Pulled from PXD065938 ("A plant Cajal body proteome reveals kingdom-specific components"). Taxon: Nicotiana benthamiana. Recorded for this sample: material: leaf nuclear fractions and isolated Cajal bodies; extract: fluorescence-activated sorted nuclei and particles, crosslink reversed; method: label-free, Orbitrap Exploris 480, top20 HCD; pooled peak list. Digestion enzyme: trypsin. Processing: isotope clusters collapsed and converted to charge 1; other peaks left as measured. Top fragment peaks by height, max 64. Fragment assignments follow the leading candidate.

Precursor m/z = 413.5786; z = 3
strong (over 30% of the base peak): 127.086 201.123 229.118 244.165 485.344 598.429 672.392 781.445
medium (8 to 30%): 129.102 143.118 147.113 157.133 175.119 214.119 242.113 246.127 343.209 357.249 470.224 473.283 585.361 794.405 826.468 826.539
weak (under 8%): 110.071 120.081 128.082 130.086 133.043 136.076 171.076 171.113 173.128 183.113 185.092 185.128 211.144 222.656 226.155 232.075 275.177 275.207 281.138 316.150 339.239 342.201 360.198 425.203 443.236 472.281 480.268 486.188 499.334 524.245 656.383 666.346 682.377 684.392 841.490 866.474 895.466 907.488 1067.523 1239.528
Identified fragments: 175.119 [y1 +R], 499.334 [y4 +VKP], 841.490 [y7 +ENV], 214.119 [b2 +VN]
What it could be:
  VNALENVVKPR (90%)
Mods: none; Theoretical neutral mass: 1237.7143 Da; Share of listed intensity explained: 3%